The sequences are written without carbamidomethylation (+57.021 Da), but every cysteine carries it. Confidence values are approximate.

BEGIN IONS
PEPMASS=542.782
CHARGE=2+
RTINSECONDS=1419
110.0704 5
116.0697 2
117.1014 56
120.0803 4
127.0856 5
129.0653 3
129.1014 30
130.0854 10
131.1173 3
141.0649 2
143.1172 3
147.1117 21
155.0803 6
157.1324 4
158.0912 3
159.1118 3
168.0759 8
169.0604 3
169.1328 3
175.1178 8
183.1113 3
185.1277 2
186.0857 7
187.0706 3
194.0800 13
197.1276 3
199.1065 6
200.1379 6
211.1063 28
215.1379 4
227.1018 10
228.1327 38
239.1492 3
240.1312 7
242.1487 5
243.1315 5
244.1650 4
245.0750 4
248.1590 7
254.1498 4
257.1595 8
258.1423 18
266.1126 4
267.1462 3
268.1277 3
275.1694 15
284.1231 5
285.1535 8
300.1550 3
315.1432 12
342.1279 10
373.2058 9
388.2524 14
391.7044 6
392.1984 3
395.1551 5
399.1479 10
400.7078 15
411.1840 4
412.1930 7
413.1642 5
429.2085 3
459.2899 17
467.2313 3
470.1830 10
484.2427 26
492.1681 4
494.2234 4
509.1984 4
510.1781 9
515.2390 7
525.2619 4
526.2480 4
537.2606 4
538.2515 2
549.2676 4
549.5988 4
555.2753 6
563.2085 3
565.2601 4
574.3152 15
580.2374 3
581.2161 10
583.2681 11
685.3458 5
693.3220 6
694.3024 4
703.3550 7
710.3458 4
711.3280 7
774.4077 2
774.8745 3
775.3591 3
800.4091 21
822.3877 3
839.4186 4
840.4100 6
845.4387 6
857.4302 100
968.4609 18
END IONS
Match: VQGPEDALQK 0.99
Theoretical neutral mass: 1083.5560 Da | Explained intensity: 63% | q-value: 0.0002 | From protein: Epidermal growth factor receptor kinase substrate 8-like protein 3 (EPS8L3, Q8TE67)
Explained peaks:
y8: 857.43
b2: 228.13
y1-18: 129.10
b2-17: 211.11
y9-18^2: 484.24
y1: 147.11
y7: 800.41
y9-17: 968.46
y2-17: 258.14
y4: 459.29
y5: 574.32
y2: 275.17
y7^2: 400.71
y3: 388.25
int. GPED: 399.15
int. PE: 227.10
int. PED: 342.13
y1-17: 130.09
a3: 257.16
b3: 285.15
y6: 703.36
int. QG: 186.09
a2: 200.14
int. PE-28: 199.11
int. GP: 155.08
y7-18^2: 391.70
y8-17: 840.41
int. LQ: 242.15
int. PEDA: 413.16
y6-18: 685.35
int. GPE: 284.12
int. GP-28: 127.09
y8-18: 839.42
int. GPE-18: 266.11
int. AL-28: 157.13
b5-17: 494.22
int. ED: 245.08
int. PEDAL: 526.25
int. DAL: 300.16
int. DA: 187.07
b3-18: 267.15
int. QG-28: 158.09
b3-17: 268.13
y7-17^2: 392.20
int. AL: 185.13

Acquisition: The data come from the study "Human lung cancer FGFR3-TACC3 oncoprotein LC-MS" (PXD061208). Sample from Homo sapiens. Sample conditions: strain: A549; material: cell lysate immunoprecipitate; extract: anti-FLAG immunoprecipitation. The peptides come from proteins digested with trypsin. Mass spectrometer Orbitrap Exploris 480, fragmentation HCD.